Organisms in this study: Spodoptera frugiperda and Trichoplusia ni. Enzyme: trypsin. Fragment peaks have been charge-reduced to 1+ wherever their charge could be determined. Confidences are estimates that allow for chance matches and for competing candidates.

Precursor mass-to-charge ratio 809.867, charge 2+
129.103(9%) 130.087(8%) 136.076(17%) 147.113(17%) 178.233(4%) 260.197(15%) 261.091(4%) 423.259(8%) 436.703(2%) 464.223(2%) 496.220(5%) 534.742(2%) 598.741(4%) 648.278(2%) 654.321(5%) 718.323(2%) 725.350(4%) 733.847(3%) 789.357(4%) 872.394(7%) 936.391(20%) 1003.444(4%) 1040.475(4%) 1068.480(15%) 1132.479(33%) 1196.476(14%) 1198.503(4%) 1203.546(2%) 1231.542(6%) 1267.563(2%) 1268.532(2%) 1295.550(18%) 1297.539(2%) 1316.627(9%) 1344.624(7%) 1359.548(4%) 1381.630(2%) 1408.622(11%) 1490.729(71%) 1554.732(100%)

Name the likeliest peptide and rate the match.
GM[+15.9949]LREDAM[+15.9949]MEYLK
Confidence in the match: 0.98

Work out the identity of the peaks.
129.103 = y1-H2O | 130.087 = y1-NH3 | 136.076 = Y immonium | 147.113 = y1 | 260.197 = y2 | 423.259 = y3 | 598.741 = b10 2+ | 654.321 = b6-CH4SO | 718.323 = b6 | 789.357 = b7 | 872.394 = b8-CH4SO | 936.391 = b8 | 1132.479 = b10-CH4SO | 1196.476 = b10 | 1359.548 = b11 | 1408.622 = b12-CH4SO